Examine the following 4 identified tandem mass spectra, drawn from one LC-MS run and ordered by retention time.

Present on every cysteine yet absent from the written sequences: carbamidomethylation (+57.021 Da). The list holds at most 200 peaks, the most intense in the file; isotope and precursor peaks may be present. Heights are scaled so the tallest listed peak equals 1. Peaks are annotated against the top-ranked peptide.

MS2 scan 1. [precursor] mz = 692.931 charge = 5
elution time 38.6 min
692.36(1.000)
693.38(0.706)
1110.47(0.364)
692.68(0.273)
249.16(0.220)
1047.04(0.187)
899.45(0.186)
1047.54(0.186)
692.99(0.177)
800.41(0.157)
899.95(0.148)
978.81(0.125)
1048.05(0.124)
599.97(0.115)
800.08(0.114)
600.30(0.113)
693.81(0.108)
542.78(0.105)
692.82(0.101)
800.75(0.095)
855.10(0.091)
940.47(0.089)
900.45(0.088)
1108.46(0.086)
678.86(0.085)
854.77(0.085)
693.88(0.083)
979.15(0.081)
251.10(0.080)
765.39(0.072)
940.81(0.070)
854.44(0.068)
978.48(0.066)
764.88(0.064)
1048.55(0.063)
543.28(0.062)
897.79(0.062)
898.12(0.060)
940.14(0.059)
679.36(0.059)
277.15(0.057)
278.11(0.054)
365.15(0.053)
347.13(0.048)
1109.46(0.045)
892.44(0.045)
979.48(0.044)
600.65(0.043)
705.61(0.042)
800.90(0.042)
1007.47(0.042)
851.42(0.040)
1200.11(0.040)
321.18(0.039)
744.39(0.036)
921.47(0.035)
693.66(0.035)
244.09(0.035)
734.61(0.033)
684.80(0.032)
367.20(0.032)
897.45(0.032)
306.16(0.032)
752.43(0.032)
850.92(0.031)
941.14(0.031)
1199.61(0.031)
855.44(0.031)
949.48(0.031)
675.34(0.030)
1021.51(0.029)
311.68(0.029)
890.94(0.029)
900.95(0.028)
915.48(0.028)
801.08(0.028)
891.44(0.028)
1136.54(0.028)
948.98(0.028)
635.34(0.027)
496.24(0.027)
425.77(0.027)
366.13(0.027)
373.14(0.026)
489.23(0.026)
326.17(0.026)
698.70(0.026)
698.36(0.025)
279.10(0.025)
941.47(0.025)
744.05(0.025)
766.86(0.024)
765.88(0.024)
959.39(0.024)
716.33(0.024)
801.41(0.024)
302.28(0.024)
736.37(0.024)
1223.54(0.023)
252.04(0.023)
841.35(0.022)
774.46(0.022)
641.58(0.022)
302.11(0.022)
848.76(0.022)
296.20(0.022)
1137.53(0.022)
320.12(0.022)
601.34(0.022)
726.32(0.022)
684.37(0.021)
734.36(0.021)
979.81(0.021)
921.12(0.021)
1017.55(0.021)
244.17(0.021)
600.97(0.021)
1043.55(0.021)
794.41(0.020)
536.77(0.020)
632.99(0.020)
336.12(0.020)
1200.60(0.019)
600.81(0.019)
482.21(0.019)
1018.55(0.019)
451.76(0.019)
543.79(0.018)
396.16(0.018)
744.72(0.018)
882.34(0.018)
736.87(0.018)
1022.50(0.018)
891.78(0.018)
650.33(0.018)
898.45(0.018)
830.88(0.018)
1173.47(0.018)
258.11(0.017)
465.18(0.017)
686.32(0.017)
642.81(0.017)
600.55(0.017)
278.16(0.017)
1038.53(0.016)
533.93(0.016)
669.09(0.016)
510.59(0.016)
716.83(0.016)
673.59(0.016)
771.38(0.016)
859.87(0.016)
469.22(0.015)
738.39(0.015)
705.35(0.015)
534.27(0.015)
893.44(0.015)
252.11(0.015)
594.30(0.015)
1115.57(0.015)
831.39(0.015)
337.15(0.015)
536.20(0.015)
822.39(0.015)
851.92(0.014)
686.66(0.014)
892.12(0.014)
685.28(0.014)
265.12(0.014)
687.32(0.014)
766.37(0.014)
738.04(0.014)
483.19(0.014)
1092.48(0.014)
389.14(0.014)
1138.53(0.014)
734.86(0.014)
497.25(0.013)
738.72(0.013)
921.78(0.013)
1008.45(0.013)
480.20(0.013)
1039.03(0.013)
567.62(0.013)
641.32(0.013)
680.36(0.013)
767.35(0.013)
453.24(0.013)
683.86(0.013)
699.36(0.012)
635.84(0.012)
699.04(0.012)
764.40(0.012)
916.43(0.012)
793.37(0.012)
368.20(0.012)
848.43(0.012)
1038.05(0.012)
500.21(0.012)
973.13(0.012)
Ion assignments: 311.68 is y(5)++ | 542.78 is y(9)++ | 635.34 is y(11)++ +GK | 678.86 is y(12)++ +S | 736.37 is y(13)++ +D | 764.88 is y(14)++ +G | 533.93 is y(15)+++ +A | 850.92 is y(16)++ +T | 567.62 is y(16)+++ | 899.45 is y(17)++ +P | 599.97 is y(17)+++ | 948.98 is y(18)++ +V | 632.99 is y(18)+++ | 1047.04 is y(20)++ +PV | 698.36 is y(20)+++ | 1115.57 is y(21)++ +H | 744.05 is y(21)+++ | 1199.61 is y(23)++ +PA | 800.08 is y(23)+++ | 854.44 is y(24)+++ +Y | 897.45 is y(25)+++ +E | 921.12 is y(26)+++ +A | 940.14 is y(27)+++ +G | 978.48 is y(28)+++ +D | 278.11 is b(3) +GGY | 365.15 is b(4) +S | 890.94 is y(17)-NH3++ | 1038.05 is y(20)-H2O++ | 1038.53 is y(20)-NH3++ | 347.13 is b(4)-H2O | 337.15 is a(4) | 244.09 is int. DGA | 258.11 is int. GAE | 296.20 is int. PVV | 306.16 is int. PAH | 336.12 is int. YDG | 366.13 is int. SYD | 373.14 is int. DGAE | 469.22 is int. YPAH | 601.34 is int. PAHPVV | 534.27 is y(15)+++ M+1 | 543.28 is y(9)++ M+1 | 543.79 is y(9)++ M+2 | 600.30 is y(17)+++ M+1 | 635.84 is y(11)++ M+1 | 679.36 is y(12)++ M+1 | 736.87 is y(13)++ M+1 | 765.39 is y(14)++ M+1 | 765.88 is y(14)++ M+2 | 800.41 is y(23)+++ M+1 | 800.75 is y(23)+++ M+2 | 801.08 is y(23)+++ M+3 | 891.44 is y(17)-NH3++ M+1 | 897.79 is y(25)+++ M+1 | 898.12 is y(25)+++ M+2 | 898.45 is y(25)+++ M+3 | 899.95 is y(17)++ M+1 | 900.45 is y(17)++ M+2 | 900.95 is y(17)++ M+3 | 940.47 is y(27)+++ M+1 | 940.81 is y(27)+++ M+2 | 941.14 is y(27)+++ M+3 | 949.48 is y(18)++ M+1 | 1039.03 is y(20)-NH3++ M+1 | 1047.54 is y(20)++ M+1 | 1048.05 is y(20)++ M+2 | 1048.55 is y(20)++ M+3 | 1200.11 is y(23)++ M+1
Best candidate: GGYSYDGAEYPAHPVVPTAGDSGKPPMHPGHRR 99%
Formula: C152H222N46O46S | Matched intensity: 37% | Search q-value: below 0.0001

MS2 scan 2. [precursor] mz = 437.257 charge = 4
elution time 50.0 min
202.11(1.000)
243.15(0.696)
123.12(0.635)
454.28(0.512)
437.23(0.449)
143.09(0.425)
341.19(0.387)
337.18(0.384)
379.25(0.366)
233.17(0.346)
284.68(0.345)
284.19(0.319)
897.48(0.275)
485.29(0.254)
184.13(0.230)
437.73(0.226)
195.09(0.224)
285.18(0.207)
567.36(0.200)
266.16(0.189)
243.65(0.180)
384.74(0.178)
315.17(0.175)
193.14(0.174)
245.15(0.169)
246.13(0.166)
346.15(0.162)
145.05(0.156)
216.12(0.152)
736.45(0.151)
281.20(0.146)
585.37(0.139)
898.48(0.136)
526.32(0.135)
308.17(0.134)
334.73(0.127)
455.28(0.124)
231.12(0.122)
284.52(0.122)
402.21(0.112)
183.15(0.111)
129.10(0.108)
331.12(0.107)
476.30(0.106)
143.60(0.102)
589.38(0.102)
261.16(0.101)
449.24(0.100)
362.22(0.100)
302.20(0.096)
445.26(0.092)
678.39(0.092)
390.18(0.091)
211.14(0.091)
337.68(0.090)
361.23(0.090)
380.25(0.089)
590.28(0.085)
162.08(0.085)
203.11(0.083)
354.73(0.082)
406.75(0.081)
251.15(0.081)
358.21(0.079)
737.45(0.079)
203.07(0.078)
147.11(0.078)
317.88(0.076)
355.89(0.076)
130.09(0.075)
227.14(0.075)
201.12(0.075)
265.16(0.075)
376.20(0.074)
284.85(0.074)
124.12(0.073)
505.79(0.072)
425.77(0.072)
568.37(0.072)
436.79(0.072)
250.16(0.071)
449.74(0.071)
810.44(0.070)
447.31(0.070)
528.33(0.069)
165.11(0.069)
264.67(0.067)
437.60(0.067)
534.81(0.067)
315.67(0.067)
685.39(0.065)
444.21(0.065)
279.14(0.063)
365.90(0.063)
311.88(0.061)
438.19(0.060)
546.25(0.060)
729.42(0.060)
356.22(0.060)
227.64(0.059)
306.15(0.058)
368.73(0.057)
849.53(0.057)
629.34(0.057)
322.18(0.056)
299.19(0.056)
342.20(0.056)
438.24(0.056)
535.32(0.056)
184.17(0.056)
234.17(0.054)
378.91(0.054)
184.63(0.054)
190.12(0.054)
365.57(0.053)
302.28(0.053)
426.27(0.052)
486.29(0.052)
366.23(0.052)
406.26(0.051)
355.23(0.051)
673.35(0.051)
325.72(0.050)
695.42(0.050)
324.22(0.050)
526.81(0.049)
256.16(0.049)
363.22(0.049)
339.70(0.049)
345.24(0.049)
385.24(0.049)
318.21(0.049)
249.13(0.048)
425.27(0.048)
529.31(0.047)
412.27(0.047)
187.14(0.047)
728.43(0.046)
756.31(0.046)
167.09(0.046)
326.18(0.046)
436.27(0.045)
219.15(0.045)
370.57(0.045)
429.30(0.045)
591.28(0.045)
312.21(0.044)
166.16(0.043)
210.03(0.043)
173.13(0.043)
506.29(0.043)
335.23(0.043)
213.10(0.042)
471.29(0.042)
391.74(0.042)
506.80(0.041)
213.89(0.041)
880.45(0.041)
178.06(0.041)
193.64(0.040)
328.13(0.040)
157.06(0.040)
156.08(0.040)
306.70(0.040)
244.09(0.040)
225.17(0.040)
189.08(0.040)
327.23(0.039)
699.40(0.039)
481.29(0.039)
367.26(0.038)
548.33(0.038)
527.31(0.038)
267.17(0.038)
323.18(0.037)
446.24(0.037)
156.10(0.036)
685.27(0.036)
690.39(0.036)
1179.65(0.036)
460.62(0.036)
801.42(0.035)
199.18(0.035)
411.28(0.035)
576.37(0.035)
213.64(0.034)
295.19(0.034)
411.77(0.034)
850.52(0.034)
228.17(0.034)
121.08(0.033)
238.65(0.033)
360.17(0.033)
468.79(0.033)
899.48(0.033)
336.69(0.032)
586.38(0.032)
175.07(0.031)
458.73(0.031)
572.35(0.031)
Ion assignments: 147.11 is y(1) +K | 341.19 is y(3) +GH | 454.28 is y(4) +I | 567.36 is y(5) +I | 284.19 is y(5)++ | 695.42 is y(6) +Q | 810.44 is y(7) +D | 897.48 is y(8) +S | 449.24 is y(8)++ | 505.79 is y(9)++ +I | 266.16 is b(2) +KH | 379.25 is b(3) +I | 190.12 is b(3)++ | 476.30 is b(4) +P | 238.65 is b(4)++ | 589.38 is b(5) +L | 295.19 is b(5)++ | 736.45 is b(6) +F | 368.73 is b(6)++ | 849.53 is b(7) +I | 425.27 is b(7)++ | 468.79 is b(8)++ +S | 1179.65 is b(10) +DQ | 129.10 is y(1)-H2O | 130.09 is y(1)-NH3 | 323.18 is y(3)-H2O | 436.27 is y(4)-H2O | 678.39 is y(6)-NH3 | 339.70 is y(6)-NH3++ | 880.45 is y(8)-NH3 | 249.13 is b(2)-NH3 | 361.23 is b(3)-H2O | 362.22 is b(3)-NH3 | 572.35 is b(5)-NH3 | 308.17 is int. IGH | 331.12 is int. SDQ | 355.23 is int. QII | 358.21 is int. PLF | 444.21 is int. ISDQ | 471.29 is int. IPLF | 673.35 is int. PLFISD | 267.17 is b(2) M+1 | 342.20 is y(3) M+1 | 363.22 is b(3)-NH3 M+1 | 380.25 is b(3) M+1 | 449.74 is y(8)++ M+1 | 455.28 is y(4) M+1 | 506.29 is y(9)++ M+1 | 506.80 is y(9)++ M+2 | 568.37 is y(5) M+1 | 737.45 is b(6) M+1 | 898.48 is y(8) M+1 | 899.48 is y(8) M+2
Best candidate: KHIPLFISDQIIGHK 99%
Formula: C82H132N22O20 | Matched intensity: 27% | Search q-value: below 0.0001

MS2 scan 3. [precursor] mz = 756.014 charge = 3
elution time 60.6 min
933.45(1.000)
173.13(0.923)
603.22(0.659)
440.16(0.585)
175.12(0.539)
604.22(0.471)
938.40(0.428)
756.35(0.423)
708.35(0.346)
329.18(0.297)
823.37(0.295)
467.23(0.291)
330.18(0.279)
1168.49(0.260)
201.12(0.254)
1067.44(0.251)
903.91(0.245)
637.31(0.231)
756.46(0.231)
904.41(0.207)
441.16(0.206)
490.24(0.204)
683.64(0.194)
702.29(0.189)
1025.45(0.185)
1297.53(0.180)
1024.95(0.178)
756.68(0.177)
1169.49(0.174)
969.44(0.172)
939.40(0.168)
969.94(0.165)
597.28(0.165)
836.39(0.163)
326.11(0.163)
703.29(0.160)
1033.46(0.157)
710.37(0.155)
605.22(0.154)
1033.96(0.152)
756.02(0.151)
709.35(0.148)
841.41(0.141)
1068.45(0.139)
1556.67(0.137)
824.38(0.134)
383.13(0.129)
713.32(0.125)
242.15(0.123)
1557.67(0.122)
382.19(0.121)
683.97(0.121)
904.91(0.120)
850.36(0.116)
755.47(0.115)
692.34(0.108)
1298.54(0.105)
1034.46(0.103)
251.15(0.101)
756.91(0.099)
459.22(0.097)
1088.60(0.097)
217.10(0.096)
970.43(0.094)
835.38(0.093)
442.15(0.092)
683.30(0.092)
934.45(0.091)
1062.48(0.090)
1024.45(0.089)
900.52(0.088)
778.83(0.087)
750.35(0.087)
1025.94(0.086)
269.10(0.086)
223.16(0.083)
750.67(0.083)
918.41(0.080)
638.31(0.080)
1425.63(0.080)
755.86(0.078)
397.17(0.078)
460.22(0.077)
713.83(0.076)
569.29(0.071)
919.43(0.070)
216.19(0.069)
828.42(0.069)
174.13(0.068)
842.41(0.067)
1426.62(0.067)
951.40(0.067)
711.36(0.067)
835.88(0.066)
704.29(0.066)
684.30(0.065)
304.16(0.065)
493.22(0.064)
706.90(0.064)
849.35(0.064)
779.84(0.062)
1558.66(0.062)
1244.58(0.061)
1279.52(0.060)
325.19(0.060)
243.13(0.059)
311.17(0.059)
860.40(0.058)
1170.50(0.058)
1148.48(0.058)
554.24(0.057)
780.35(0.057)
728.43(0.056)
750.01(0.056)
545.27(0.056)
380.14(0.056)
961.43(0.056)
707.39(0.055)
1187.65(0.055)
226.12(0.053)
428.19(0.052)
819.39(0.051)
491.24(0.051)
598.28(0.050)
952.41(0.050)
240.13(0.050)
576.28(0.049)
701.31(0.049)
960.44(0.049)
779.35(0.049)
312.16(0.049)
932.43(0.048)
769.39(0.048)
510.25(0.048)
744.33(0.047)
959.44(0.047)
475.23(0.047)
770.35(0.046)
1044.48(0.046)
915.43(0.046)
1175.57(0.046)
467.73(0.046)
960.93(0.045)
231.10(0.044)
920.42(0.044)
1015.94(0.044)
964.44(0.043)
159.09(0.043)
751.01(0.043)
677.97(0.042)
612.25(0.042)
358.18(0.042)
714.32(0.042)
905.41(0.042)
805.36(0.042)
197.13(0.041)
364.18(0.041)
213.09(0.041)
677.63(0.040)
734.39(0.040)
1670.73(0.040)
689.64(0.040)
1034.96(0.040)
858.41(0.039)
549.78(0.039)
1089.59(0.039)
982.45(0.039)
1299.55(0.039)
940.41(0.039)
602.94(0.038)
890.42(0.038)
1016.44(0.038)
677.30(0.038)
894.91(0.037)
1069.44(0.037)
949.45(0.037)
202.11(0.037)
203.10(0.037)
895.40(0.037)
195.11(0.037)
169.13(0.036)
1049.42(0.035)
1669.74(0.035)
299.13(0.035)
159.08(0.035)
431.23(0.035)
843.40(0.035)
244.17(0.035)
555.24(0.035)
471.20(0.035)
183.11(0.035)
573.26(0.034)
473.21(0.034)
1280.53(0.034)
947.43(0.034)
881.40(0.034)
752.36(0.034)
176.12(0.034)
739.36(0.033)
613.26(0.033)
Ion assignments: 175.12 is y(1) +R | 304.16 is y(2) +E | 490.24 is y(3) +W | 637.31 is y(4) +F | 708.35 is y(5) +A | 823.37 is y(6) +D | 938.40 is y(7) +D | 1067.44 is y(8) +E | 1168.49 is y(9) +T | 1297.53 is y(10) +E | 1425.63 is y(11) +K | 713.32 is y(11)++ | 1556.67 is y(12) +M | 778.83 is y(12)++ | 835.38 is y(13)++ +I | 903.91 is y(14)++ +H | 969.44 is y(15)++ +M | 1033.46 is y(16)++ +Q | 201.12 is b(2) +SI | 329.18 is b(3) +Q | 597.28 is b(5) +MH | 710.37 is b(6) +I | 841.41 is b(7) +M | 549.78 is b(9)++ +KE | 473.21 is y(3)-NH3 | 805.36 is y(6)-H2O | 1279.52 is y(10)-H2O | 894.91 is y(14)-H2O++ | 1024.45 is y(16)-H2O++ | 1024.95 is y(16)-NH3++ | 183.11 is b(2)-H2O | 311.17 is b(3)-H2O | 312.16 is b(3)-NH3 | 713.83 is b(12)-NH3++ | 173.13 is a(2) | 569.29 is a(5) | 750.01 is parent-H2O+++ | 756.02 is parent+++ | 203.10 is int. ET-CO | 213.09 is int. ET-H2O | 223.16 is int. HI-CO | 231.10 is int. ET | 242.15 is int. IQ | 251.15 is int. HI | 269.10 is int. MH | 382.19 is int. MHI | 397.17 is int. QMH | 510.25 is int. IQMH | 159.09 is Imm-W | 174.13 is a(2) M+1 | 176.12 is y(1) M+1 | 491.24 is y(3) M+1 | 598.28 is b(5) M+1 | 638.31 is y(4) M+1 | 709.35 is y(5) M+1 | 714.32 is b(12)-NH3++ M+1 | 750.35 is parent-H2O+++ M+1 | 824.38 is y(6) M+1 | 835.88 is y(13)++ M+1 | 842.41 is b(7) M+1 | 895.40 is y(14)-H2O++ M+1 | 904.41 is y(14)++ M+1 | 904.91 is y(14)++ M+2 | 905.41 is y(14)++ M+3 | 939.40 is y(7) M+1 | 940.41 is y(7) M+2 | 969.94 is y(15)++ M+1 | 1025.45 is y(16)-NH3++ M+1 | 1033.96 is y(16)++ M+1 | 1034.46 is y(16)++ M+2 | 1034.96 is y(16)++ M+3 | 1068.45 is y(8) M+1 | 1069.44 is y(8) M+2 | 1169.49 is y(9) M+1 | 1170.50 is y(9) M+2 | 1298.54 is y(10) M+1 | 1299.55 is y(10) M+2 | 1557.67 is y(12) M+1 | 1558.66 is y(12) M+2
Best candidate: SIQMHIMKETEDDAFWER 99%
Formula: C98H148N26O32S2 | Matched intensity: 48% | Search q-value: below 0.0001

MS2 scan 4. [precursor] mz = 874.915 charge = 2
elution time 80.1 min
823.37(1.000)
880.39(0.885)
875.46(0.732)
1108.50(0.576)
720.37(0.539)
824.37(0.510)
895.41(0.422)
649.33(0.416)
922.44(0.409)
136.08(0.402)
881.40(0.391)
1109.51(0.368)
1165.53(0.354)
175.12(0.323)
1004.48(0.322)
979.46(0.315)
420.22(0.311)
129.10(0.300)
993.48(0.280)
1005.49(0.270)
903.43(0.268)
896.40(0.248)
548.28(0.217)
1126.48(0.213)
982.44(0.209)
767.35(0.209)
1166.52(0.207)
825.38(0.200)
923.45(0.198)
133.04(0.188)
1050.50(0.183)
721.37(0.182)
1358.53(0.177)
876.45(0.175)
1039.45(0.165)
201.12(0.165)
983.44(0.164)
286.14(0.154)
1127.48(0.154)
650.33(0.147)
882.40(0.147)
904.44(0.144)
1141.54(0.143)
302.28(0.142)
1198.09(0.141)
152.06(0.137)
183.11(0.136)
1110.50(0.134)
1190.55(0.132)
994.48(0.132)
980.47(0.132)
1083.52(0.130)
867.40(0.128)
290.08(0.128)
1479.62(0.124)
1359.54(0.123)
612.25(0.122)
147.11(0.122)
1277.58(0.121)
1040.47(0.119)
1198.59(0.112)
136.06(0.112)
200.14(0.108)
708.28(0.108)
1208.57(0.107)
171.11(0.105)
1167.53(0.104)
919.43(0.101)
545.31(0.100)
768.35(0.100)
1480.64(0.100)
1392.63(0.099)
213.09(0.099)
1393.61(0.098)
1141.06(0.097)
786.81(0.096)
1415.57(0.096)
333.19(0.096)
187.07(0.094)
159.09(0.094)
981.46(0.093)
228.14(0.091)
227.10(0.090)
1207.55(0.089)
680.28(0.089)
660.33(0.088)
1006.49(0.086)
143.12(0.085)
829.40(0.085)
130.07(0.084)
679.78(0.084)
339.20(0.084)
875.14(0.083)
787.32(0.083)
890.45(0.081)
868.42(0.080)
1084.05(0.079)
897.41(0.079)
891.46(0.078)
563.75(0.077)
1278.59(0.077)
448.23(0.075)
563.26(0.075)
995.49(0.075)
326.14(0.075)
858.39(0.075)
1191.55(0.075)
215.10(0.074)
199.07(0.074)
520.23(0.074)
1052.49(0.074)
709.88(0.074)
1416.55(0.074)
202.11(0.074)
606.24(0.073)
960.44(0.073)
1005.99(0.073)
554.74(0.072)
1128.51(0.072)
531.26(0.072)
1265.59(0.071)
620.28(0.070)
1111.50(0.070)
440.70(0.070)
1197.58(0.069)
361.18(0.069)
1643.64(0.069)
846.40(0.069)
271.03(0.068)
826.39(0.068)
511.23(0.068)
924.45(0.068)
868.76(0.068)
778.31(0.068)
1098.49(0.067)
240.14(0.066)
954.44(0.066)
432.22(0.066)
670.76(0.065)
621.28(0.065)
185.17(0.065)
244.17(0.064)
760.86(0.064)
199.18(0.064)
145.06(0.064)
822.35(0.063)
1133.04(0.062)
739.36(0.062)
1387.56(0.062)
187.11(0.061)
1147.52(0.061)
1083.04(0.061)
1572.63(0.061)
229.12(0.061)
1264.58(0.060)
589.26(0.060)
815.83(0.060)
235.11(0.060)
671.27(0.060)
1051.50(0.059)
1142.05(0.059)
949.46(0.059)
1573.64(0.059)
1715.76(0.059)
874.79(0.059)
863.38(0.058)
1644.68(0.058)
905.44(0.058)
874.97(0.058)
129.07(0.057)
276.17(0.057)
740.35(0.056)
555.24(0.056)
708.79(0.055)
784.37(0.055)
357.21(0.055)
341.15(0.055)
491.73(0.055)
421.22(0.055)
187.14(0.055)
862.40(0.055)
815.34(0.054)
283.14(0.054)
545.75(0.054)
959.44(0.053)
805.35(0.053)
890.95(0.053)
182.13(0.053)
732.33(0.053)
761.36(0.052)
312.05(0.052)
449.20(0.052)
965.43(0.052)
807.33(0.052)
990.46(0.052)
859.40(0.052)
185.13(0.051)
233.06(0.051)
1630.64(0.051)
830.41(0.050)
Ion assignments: 175.12 is y(1) +R | 361.18 is y(3) +GE | 432.22 is y(4) +A | 545.31 is y(5) +I | 660.33 is y(6) +D | 1004.48 is y(9) +TGW | 1190.55 is y(10) +W | 1277.58 is y(11) +S | 1392.63 is y(12) +D | 1479.62 is y(13) +S | 171.11 is b(2) +LG | 357.21 is b(4) +VS | 846.40 is b(8) | 903.43 is b(9) +G | 829.40 is y(7)-NH3 | 339.20 is b(4)-H2O | 143.12 is a(2) | 159.09 is Imm-W | 830.41 is y(7)-NH3 M+1 | 904.44 is b(9) M+1 | 905.44 is b(9) M+2 | 1005.49 is y(9) M+1 | 1006.49 is y(9) M+2 | 1191.55 is y(10) M+1 | 1278.59 is y(11) M+1
Best candidate: LGVSDSWTGWDIAGER 90%
Formula: C77H113N21O26 | Matched intensity: 12% | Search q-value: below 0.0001

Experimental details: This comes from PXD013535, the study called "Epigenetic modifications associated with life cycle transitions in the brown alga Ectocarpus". Material from Ectocarpus siliculosus was analysed. Histones acid-extracted from isolated nuclei, TCA-precipitated, separated on 14% SDS-PAGE; bands excised and digested with trypsin/LysC (or chymotrypsin, ArgC, elastase); nanoLC-MS/MS on Q Exactive HF-X or TripleTOF 6600, Mascot search. Experimental condition: strain: Ec32; material: histones from isolated nuclei; extract: acid-extracted histones, SDS-PAGE gel band, protease digest. Digestion protease: trypsin. Mass spectrometer: Q Exactive HF-X. Fragmentation method: HCD.